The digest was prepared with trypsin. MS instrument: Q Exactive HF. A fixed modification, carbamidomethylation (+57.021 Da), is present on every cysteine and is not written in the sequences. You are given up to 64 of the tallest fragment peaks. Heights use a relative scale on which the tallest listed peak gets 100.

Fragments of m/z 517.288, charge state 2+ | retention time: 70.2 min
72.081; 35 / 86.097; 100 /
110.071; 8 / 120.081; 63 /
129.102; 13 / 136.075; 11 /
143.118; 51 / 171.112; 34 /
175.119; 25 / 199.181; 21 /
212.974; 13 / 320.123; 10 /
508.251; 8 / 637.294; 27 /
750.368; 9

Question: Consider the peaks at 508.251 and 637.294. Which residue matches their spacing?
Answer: The spacing comes out at 129.043. That corresponds to glutamate (E), residue mass 129.043.

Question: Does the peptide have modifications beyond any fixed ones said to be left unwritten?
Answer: No modification to report.

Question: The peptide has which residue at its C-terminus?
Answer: Arginine, symbol R.

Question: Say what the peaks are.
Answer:
  175.119 y1 +R
  508.251 y4 +EFG
  637.294 y5 +E
  171.112 b2 +AV
  143.118 a2
  72.081 V immonium
  86.097 L/I immonium
  120.081 F immonium

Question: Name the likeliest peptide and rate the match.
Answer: AVLIEEFGR
Posterior probability: 0.99

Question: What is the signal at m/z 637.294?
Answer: m/z 637.294, ion y5, the last 5 residues (EEFGR), charge 1+.